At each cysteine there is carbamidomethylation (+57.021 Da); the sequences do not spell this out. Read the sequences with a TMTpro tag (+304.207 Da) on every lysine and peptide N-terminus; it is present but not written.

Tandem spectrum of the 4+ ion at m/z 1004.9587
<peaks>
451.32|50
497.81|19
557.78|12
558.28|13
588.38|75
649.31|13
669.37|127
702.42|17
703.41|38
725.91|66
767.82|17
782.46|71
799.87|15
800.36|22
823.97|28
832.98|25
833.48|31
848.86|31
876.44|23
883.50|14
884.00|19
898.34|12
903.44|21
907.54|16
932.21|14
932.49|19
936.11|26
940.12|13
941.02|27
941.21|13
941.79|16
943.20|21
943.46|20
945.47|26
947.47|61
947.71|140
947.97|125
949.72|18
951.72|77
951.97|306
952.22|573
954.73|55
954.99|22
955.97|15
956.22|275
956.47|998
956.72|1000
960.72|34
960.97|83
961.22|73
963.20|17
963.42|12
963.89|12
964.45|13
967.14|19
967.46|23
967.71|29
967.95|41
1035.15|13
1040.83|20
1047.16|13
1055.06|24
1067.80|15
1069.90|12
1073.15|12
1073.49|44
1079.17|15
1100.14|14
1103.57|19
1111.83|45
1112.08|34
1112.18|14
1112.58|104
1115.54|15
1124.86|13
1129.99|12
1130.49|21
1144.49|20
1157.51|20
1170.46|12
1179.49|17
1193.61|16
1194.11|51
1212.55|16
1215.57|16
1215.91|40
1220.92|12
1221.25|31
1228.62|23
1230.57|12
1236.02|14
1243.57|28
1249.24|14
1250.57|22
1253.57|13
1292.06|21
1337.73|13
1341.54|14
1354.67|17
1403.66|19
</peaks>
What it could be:
- KQENNDILTTNNNDYS(ph)HDNS(ph)NDNHK (0.40)
- KQENNDILTTNNNDY(ph)S(ph)HDNSNDNHK (0.35)
- KQENNDILTTNNNDY(ph)SHDNS(ph)NDNHK (0.10)
- none of these (0.15)
From protein: Phosphoglycerate mutase (PF3D7_1409600, Q8ILZ9); Protein's organism: Plasmodium falciparum
Peak assignments for the first candidate: 451.32 y1 | 497.81 b3²⁺ | 557.78 y7-H3PO4²⁺ | 588.38 y2 | 669.37 b6²⁺ | 702.42 y3 | 725.91 b7²⁺ | 782.46 b8²⁺ | 823.97 b9-H2O²⁺ | 832.98 b9²⁺ | 833.48 b9²⁺ 13C | 848.86 y11-H3PO4²⁺ | 883.50 b10²⁺ | 884.00 b10²⁺ 13C | 1103.57 b14-NH3²⁺ | 1112.08 b14²⁺ | 1193.61 b15²⁺ | 1337.73 b6

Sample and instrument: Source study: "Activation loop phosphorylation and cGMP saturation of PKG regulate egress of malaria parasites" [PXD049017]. The analysed material came from Plasmodium falciparum 3D7. Recorded for this sample: strain: 3D7; material: schizonts; treatment: compound 2 for 2 h then washout for 15 min; extract: phosphopeptides (SMOAC TiO2 and Fe-NTA), high pH reversed-phase fraction; tmt mix: PKG-GFP control, pkg T695A and pkg T695E lines (rapamycin treated), 3 biological x 2 technical replicates; fraction: 4. Protease: trypsin. MS instrument: Orbitrap Eclipse | fragmentation: CID.